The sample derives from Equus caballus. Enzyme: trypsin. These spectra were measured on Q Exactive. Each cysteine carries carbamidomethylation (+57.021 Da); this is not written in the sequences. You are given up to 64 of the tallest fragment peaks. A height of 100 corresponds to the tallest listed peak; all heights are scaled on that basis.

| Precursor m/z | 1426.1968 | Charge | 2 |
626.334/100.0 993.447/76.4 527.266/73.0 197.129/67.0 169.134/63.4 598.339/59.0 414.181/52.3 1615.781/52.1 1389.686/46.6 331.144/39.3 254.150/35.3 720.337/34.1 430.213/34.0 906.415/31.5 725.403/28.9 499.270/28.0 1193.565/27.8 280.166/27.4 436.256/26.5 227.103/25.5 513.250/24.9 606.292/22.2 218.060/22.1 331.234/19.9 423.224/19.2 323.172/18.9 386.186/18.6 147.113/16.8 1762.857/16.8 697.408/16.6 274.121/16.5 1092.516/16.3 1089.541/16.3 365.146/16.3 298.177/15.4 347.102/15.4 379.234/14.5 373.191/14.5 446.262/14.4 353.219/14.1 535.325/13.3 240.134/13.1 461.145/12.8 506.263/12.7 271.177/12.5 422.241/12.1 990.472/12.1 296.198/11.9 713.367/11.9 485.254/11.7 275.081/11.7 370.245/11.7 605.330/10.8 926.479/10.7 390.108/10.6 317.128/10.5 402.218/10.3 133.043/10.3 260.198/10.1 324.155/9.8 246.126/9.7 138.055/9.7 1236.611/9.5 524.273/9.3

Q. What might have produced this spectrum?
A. VPVGCLVSNYFPEPVTVSWNCDALK - 99%

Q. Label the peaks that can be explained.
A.
| m/z | ion |
|---|---|
| 133.043 | immonium C(cam) |
| 147.113 | y(1) |
| 169.134 | a(2) |
| 197.129 | b(2) |
| 218.060 | GC internal |
| 227.103 | PE internal |
| 246.126 | CL-CO internal |
| 254.150 | PVG internal |
| 260.198 | y(2) |
| 274.121 | CL internal |
| 275.081 | NC internal |
| 280.166 | PVT-H2O internal |
| 296.198 | b(3) |
| 298.177 | PVT internal |
| 317.128 | VGC internal |
| 324.155 | PEP internal |
| 331.144 | GCL internal |
| 331.234 | y(3) |
| 347.102 | CDA internal |
| 353.219 | b(4) |
| 365.146 | SNY internal |
| 373.191 | CLV internal |
| 390.108 | NCD internal |
| 414.181 | PVGC internal |
| 423.224 | PEPV internal |
| 430.213 | VGCL internal |
| 446.262 | y(4) |
| 461.145 | NCDA internal |
| 485.254 | a(5) |
| 513.250 | b(5) |
| 524.273 | PEPVT internal |
| 527.266 | PVGCL internal |
| 598.339 | a(6) |
| 606.292 | y(5) |
| 626.334 | b(6) |
| 697.408 | a(7) |
| 720.337 | y(6) |
| 725.403 | b(7) |
| 906.415 | y(7) |
| 926.479 | b(9) |
| 993.447 | y(8) |
| 1089.541 | b(10) |
| 1092.516 | y(9) |
| 1193.565 | y(10) |
| 1236.611 | b(11) |
| 1389.686 | y(12) |
| 1615.781 | y(14) |
| 1762.857 | y(15) |